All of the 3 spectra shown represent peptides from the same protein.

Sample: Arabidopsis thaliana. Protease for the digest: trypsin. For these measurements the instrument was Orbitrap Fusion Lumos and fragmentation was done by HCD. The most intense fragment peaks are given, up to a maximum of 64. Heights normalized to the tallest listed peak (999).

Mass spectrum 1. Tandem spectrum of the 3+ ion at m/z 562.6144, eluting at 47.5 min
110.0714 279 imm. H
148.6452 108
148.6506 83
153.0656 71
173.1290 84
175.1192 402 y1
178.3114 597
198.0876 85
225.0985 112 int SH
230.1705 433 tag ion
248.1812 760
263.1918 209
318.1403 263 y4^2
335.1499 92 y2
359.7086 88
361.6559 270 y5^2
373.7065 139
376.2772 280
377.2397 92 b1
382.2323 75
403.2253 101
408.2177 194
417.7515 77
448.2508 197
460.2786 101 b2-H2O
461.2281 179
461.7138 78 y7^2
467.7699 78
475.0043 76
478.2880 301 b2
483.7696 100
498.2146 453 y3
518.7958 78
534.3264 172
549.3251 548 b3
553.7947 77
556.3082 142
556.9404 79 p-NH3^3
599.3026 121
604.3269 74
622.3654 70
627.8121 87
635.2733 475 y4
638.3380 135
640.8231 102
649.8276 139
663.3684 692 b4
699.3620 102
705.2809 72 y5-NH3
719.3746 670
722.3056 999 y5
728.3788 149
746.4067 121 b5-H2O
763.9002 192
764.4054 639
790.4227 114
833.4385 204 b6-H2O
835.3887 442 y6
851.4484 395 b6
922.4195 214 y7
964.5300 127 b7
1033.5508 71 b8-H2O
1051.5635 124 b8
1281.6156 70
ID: [TMT6plex]-FTANTSLSHYC[Carbamidomethyl]R
ID confidence: 0.99

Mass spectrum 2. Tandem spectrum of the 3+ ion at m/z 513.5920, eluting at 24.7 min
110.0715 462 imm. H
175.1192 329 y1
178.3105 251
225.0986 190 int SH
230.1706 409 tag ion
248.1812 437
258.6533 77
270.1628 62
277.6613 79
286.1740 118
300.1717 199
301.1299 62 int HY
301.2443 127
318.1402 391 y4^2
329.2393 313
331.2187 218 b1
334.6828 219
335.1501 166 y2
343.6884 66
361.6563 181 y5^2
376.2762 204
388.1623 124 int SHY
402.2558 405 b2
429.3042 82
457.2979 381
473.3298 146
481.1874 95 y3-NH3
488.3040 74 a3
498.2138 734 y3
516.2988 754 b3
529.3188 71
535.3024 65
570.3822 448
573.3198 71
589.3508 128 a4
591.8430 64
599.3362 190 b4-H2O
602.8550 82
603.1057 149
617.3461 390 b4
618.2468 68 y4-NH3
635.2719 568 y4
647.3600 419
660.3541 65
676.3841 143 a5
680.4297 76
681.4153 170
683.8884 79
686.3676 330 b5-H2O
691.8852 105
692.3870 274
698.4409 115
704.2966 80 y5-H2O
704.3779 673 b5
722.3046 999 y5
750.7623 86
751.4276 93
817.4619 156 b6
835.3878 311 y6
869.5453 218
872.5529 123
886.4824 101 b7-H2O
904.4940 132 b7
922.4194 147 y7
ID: [TMT6plex]-TANTSLSHYC[Carbamidomethyl]R
ID confidence: 0.99

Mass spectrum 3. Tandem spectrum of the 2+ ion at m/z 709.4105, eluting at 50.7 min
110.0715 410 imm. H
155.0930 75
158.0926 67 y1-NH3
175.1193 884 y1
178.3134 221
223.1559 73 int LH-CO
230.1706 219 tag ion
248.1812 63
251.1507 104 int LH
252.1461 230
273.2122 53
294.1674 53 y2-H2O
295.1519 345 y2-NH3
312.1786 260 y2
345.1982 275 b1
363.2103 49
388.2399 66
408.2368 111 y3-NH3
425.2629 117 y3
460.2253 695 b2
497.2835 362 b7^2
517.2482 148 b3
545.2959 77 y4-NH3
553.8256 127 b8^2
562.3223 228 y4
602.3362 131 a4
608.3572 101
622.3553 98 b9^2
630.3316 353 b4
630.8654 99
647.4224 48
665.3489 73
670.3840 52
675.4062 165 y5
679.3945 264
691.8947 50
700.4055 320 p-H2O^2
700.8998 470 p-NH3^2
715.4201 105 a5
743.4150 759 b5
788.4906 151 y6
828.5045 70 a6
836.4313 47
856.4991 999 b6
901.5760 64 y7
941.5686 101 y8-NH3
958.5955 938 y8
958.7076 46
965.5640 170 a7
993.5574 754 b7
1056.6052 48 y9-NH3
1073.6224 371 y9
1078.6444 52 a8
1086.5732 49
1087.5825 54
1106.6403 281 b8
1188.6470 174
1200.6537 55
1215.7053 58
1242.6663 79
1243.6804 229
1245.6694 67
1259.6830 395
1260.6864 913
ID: [TMT6plex]-DN[Deamidated]GLLLHIHR
ID confidence: 0.99

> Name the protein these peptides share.
Ribulose bisphosphate carboxylase large chain (rbcL, O03042).

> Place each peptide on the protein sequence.
FTANTSLSHYCR (274-285), TANTSLSHYCR (275-285), DNGLLLHIHR (286-295).

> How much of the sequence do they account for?
5% (22 of 479 residues).